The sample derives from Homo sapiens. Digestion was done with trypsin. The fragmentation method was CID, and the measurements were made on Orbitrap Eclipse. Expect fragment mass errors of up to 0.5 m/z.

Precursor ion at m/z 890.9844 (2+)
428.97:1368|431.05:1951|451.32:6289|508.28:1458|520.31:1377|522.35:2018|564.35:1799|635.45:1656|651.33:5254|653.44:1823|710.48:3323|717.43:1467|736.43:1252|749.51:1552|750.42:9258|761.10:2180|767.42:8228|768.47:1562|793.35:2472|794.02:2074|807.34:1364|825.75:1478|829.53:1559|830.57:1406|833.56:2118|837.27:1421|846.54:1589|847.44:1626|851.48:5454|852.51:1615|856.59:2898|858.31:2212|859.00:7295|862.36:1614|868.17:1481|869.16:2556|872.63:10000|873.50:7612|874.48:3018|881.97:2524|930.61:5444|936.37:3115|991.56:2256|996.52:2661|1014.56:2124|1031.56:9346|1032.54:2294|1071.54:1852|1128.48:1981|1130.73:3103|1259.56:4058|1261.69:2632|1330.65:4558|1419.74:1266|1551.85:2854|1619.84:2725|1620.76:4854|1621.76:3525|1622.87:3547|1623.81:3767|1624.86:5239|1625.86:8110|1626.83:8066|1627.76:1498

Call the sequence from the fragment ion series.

Precursor m/z 890.9844 at 2+ works out to 1779.954 Da neutral mass.

y series, read from the C-terminus, beginning at water plus a proton (19.018):
y1 451.32: +432.30 = K(+304.21)
y2 522.35: +71.03 = A
y3 653.44: +131.09 = M
y(n) 767.42: +113.98 = tentatively N, or G + G
y(n) 930.61: +163.19 = Y
y(n) 1031.56: +100.95 = T
y(n) 1130.73: +99.17 = V
y(n) 1261.69: +130.96 = M
y(n) 1419.74: +158.05 = a gap consistent with A + S, or G + T
Going from the last y ion to the whole peptide (MH+): 361.22 = G with the terminal +304.21

The b series goes from the N-terminus, and its starting value is a proton (1.007):
b(n) 520.31: +519.30 = a gap consistent with N + T, or Q + S, after taking off the terminal +304.21
b(n) 651.33: +131.02 = M
b(n) 750.42: +99.09 = V
b(n) 851.48: +101.06 = T
b(n) 1014.56: +163.08 = Y
b(n) 1071.54: +56.98 = G
b(n) 1128.48: +56.94 = G
b(n) 1259.56: +131.08 = M
b(n) 1330.65: +71.09 = A
From the final b ion to the full peptide (MH+, water subtracted): 432.30 = K(+304.21)

Together the steps give (+304.21)-G<158.05>MVTYGGMAK(+304.21), with each open stretch written as its mass.

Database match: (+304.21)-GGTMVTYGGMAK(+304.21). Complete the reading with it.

158.05 Da is GT, whose residues add up to 158.069.
Total: 1779.951 Da calculated, 1779.954 Da from the precursor.

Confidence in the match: almost certain
Peak annotations:
451.32  y1
522.35  y2
653.44  y3
767.42  y5
930.61  y6
1031.56  y7
1130.73  y8
1261.69  y9
1419.74  y11
520.31  b3
651.33  b4
750.42  b5
851.48  b6
1014.56  b7
1071.54  b8
1128.48  b9
1259.56  b10
1330.65  b11
635.45  y3-H2O
749.51  y5-H2O
996.52  b7-H2O
710.48  y4 or y11 2+
881.97  parent-H2O 2+
768.47  y5 iso1
852.51  b6 iso1
1032.54  y7 iso1